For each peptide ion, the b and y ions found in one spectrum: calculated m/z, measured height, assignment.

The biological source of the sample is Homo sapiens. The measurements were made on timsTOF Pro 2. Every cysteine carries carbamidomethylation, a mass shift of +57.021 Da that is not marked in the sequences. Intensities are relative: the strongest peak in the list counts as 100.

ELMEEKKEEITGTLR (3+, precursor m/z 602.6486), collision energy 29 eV
(243.13, 16) "b2", (288.20, 29) "y2", (330.71, 18) "y6 2+", (374.17, 15) "b3", (389.25, 16) "y3", (446.27, 46) "y4", (503.22, 13) "b4", (509.25, 14) "b8 2+", (523.80, 26) "y9 2+", (547.32, 100) "y5",
(573.77, 30) "b9 2+", (587.84, 49) "y10 2+", (652.36, 26) "y11 2+", (660.40, 38) "y6", (680.84, 13) "b11 2+", (716.89, 41) "y12 2+", (782.41, 25) "y13 2+", (789.45, 25) "y7", (838.95, 4) "y14 2+", (888.45, 3) "b7",
(918.49, 15) "y8", (1017.49, 7) "b8", (1046.58, 24) "y9", (1146.53, 5) "b9", (1174.68, 11) "y10", (1303.72, 13) "y11"

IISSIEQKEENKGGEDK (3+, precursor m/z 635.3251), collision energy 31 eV
(227.18, 96) "b2", (503.23, 35) "y9 2+", (505.23, 100) "y5", (567.28, 32) "y10 2+", (631.30, 38) "y11 2+", (695.83, 58) "y12 2+", (747.36, 39) "y7", (752.37, 31) "y13 2+", (757.40, 51) "b14 2+", (795.88, 56) "y14 2+",
(839.40, 42) "y15 2+", (876.41, 52) "y8", (895.94, 55) "y16 2+", (1005.45, 56) "y9", (1133.54, 13) "y10", (1261.60, 24) "y11"

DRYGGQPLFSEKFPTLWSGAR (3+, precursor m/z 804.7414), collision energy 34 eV
(345.19, 32) "y6 2+", (387.68, 68) "b7 2+", (390.21, 72) "y4", (444.22, 32) "b8 2+", (444.24, 53) "y8 2+", (517.76, 61) "b9 2+", (517.77, 15) "y9 2+", (561.27, 100) "b10 2+", (576.29, 14) "y5", (581.82, 38) "y10 2+",
(677.30, 46) "b6", (689.84, 26) "b12 2+", (763.38, 56) "b13 2+", (763.39, 61) "y13 2+", (790.42, 24) "y7", (887.44, 25) "b8", (887.47, 33) "y8", (1034.51, 13) "b9", (1034.54, 44) "y9", (1071.04, 56) "y19 2+",
(1121.54, 25) "b10", (1250.58, 14) "b11", (1291.68, 59) "y11", (1378.68, 12) "b12", (1378.71, 13) "y12"

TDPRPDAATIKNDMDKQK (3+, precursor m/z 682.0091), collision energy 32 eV
(275.17, 49) "y2", (403.27, 55) "y3", (412.70, 36) "b8 2+", (439.71, 78) "y7 2+", (463.22, 27) "b9 2+", (503.75, 43) "y8 2+", (518.29, 55) "y4", (560.29, 28) "y9 2+", (567.29, 65) "b5", (610.82, 48) "y10 2+",
(646.34, 70) "y11 2+", (649.33, 58) "y5", (681.86, 61) "y12 2+", (682.32, 31) "b6", (753.35, 28) "b7", (764.36, 89) "y6", (824.39, 28) "b8", (878.40, 53) "y7", (914.47, 52) "y16 2+", (925.44, 63) "b9",
(1006.50, 100) "y8", (1038.52, 81) "b10"

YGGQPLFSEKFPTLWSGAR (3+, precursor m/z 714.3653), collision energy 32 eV
(221.09, 44) "b2", (278.11, 51) "b3", (390.21, 45) "y4", (406.17, 38) "b4", (444.24, 10) "y8 2+", (616.31, 22) "b6", (627.81, 32) "b11 2+", (763.39, 100) "y13 2+", (790.42, 59) "y7", (868.46, 70) "y15 2+",
(887.47, 47) "y8", (961.00, 35) "y17 2+", (979.45, 10) "b9", (989.51, 20) "y18 2+", (1034.54, 11) "y9"

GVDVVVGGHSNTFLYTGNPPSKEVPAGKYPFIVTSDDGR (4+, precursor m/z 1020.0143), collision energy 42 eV
(272.12, 76) "b3", (347.17, 67) "y3", (371.19, 15) "b4", (470.26, 15) "b5", (549.23, 40) "y5", (553.78, 69) "y10 2+", (569.33, 48) "b6", (635.31, 15) "y11 2+", (635.31, 78) "b13 2+", (683.37, 18) "b8",
(691.86, 33) "b14 2+", (727.87, 52) "y13 2+", (749.34, 33) "y7", (773.39, 58) "b15 2+", (811.91, 78) "y15 2+", (823.91, 16) "b16 2+", (1009.49, 33) "y9", (1021.51, 60) "b11", (1082.06, 60) "y20 2+", (1106.55, 43) "y10",
(1130.58, 33) "y21 2+", (1269.62, 46) "b13", (1340.67, 45) "b27 2+", (1348.17, 16) "y25 2+", (1382.71, 72) "b14", (1397.71, 42) "y12", (1629.31, 100) "y30 2+", (1646.82, 30) "b16"

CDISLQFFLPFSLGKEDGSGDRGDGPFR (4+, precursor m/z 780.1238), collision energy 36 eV
(276.06, 100) "b2", (389.15, 30) "b3", (476.18, 23) "b4", (476.26, 8) "y4", (560.76, 61) "y11 2+", (682.79, 8) "y13 2+", (804.41, 28) "y7", (864.39, 24) "b7", (875.41, 30) "y17 2+", (997.47, 55) "y19 2+",
(1054.01, 20) "y20 2+", (1120.51, 21) "y11"

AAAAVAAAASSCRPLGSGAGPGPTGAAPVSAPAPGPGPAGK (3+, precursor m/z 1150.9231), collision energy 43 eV
(384.22, 52) "b5", (526.30, 35) "y6", (597.34, 100) "b8", (601.83, 33) "y14 2+", (668.37, 41) "b9", (680.37, 63) "y8", (755.40, 76) "b10", (848.46, 67) "y10", (877.47, 82) "y21 2+", (905.98, 51) "y22 2+",
(970.01, 34) "y24 2+", (1006.53, 30) "y12", (1025.51, 24) "b24 2+", (1089.54, 28) "b26 2+", (1125.06, 13) "b27 2+", (1147.10, 12) "y28 2+", (1158.57, 73) "b13", (1202.65, 56) "y14", (1223.12, 54) "b29 2+", (1273.69, 27) "y15",
(1344.73, 15) "y16", (1348.68, 12) "y31 2+", (1350.68, 28) "b32 2+", (1368.71, 12) "b15", (1392.20, 70) "y32 2+", (1401.75, 34) "y17", (1427.72, 51) "y33 2+", (1463.24, 51) "y34 2+", (1540.27, 12) "b37 2+", (1640.82, 56) "b19",
(1697.84, 54) "b20"

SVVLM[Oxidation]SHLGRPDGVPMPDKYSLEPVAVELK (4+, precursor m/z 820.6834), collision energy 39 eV
(260.20, 17) "y2", (286.18, 99) "b3", (389.24, 63) "y3", (399.26, 16) "b4", (488.31, 37) "y4", (559.34, 16) "y5", (597.33, 74) "b11 2+", (654.84, 100) "b12 2+", (683.35, 33) "b13 2+", (688.40, 39) "y12 2+",
(732.89, 49) "b14 2+", (755.47, 71) "y7", (770.39, 14) "b7", (794.44, 59) "y14 2+", (846.93, 67) "b16 2+", (883.47, 64) "b8", (884.51, 64) "y8", (908.48, 14) "y16 2+", (940.49, 86) "b9", (952.97, 63) "b18 2+",
(986.53, 31) "y18 2+", (997.59, 14) "y9", (1084.62, 16) "y10", (1092.57, 14) "y20 2+", (1247.69, 51) "y11", (1255.67, 29) "y23 2+", (1375.78, 20) "y12", (1587.86, 14) "y14"

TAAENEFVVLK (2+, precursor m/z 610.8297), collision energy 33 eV
(244.13, 28) "b3", (359.27, 100) "y3", (373.17, 58) "b4", (458.33, 78) "y4", (605.40, 23) "y5", (734.44, 38) "y6", (848.49, 62) "y7", (977.53, 12) "y8", (1048.57, 57) "y9", (1119.60, 47) "y10"